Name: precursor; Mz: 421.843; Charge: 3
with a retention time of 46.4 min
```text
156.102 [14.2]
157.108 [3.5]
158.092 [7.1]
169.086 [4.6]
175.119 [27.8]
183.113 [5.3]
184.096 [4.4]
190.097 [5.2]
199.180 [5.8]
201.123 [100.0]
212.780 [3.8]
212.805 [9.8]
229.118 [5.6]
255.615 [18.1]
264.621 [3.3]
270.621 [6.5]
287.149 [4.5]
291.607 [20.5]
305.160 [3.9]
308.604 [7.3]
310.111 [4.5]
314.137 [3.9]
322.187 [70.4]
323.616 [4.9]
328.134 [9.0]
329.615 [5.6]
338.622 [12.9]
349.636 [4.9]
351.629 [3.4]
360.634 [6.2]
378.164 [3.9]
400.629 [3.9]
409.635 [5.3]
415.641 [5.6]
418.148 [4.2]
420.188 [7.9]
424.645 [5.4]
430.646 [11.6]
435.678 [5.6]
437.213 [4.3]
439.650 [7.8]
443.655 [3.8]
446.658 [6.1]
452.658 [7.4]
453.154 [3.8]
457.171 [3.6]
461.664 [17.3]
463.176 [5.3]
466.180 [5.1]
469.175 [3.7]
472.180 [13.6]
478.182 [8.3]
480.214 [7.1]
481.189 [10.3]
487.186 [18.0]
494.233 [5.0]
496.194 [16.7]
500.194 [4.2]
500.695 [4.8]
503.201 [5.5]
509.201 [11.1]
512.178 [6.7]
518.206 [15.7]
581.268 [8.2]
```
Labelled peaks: 175.119 y1 | 322.187 y2 | 437.213 y3 | 494.233 y4 | 581.268 y5 | 418.148 y7^2 | 461.664 y8^2 | 518.206 y9^2 | 229.118 b2 | 157.108 y1-H2O | 158.092 y1-NH3 | 305.160 y2-NH3 | 420.188 y3-NH3 | 409.635 y7-NH3^2 | 452.658 y8-H2O^2 | 453.154 y8-NH3^2 | 509.201 y9-H2O^2 | 201.123 a2
Matches:
* DIISDTSGDFR with a calcium ion in place of two protons (+37.947 Da); the site is not settled (prob. 90%)
Precursor neutral mass: 1262.507 Da

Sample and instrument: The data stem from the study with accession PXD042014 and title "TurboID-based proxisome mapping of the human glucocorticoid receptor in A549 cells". Organism(s): Homo sapiens. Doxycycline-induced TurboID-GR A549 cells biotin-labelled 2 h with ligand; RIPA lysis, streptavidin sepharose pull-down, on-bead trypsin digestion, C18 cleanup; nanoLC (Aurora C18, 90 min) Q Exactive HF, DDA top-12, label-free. Digestion enzyme: trypsin. The peptide ions were fragmented by HCD; the mass spectrometer was Q Exactive HF.